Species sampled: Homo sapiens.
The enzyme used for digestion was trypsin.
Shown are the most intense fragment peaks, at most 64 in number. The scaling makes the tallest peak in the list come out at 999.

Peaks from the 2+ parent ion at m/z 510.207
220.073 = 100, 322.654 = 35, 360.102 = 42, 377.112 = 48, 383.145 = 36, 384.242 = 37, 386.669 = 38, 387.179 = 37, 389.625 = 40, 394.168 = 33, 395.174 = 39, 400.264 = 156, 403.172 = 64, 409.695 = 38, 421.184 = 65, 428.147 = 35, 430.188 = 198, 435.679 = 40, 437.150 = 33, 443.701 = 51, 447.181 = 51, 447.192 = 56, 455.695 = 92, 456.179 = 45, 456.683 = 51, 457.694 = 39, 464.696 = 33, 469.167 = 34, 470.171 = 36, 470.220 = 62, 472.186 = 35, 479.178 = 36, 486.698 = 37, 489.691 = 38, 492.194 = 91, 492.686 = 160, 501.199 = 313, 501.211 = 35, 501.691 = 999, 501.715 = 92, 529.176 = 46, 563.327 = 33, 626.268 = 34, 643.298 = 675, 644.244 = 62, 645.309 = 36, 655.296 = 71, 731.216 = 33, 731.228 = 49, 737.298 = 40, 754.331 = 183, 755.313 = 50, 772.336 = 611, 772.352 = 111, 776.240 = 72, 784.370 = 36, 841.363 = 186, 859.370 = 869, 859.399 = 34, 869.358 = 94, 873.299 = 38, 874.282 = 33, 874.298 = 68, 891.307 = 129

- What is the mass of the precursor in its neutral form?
  (m/z − 1.00728) × 2 = 1018.399 Da.

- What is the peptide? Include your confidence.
  C(cam)SEY(ph)RPK [99%]

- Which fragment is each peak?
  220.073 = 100 a2, 322.654 = 35 none, 360.102 = 42 none, 377.112 = 48 b3, 383.145 = 36 none, 384.242 = 37 none, 386.669 = 38 y5++, 387.179 = 37 none, 389.625 = 40 none, 394.168 = 33 none, 395.174 = 39 none, 400.264 = 156 y3, 403.172 = 64 none, 409.695 = 38 none, 421.184 = 65 y6-H2O++, 428.147 = 35 b6-H2O++, 430.188 = 198 y6++, 435.679 = 40 none, 437.150 = 33 b6++, 443.701 = 51 none, 447.181 = 51 none, 447.192 = 56 none, 455.695 = 92 none, 456.179 = 45 none, 456.683 = 51 none, 457.694 = 39 none, 464.696 = 33 none, 469.167 = 34 none, 470.171 = 36 none, 470.220 = 62 none, 472.186 = 35 none, 479.178 = 36 none, 486.698 = 37 none, 489.691 = 38 none, 492.194 = 91 none, 492.686 = 160 none, 501.199 = 313 parent-H2O++, 501.211 = 35 none, 501.691 = 999 parent-NH3++, 501.715 = 92 none, 529.176 = 46 int. EY(ph)R, 563.327 = 33 none, 626.268 = 34 y4-NH3, 643.298 = 675 y4, 644.244 = 62 none, 645.309 = 36 none, 655.296 = 71 none, 731.216 = 33 none, 731.228 = 49 none, 737.298 = 40 none, 754.331 = 183 y5-H2O, 755.313 = 50 y5-NH3, 772.336 = 611 y5, 772.352 = 111 none, 776.240 = 72 b5, 784.370 = 36 none, 841.363 = 186 y6-H2O, 859.370 = 869 y6, 859.399 = 34 none, 869.358 = 94 none, 873.299 = 38 b6, 874.282 = 33 none, 874.298 = 68 none, 891.307 = 129 none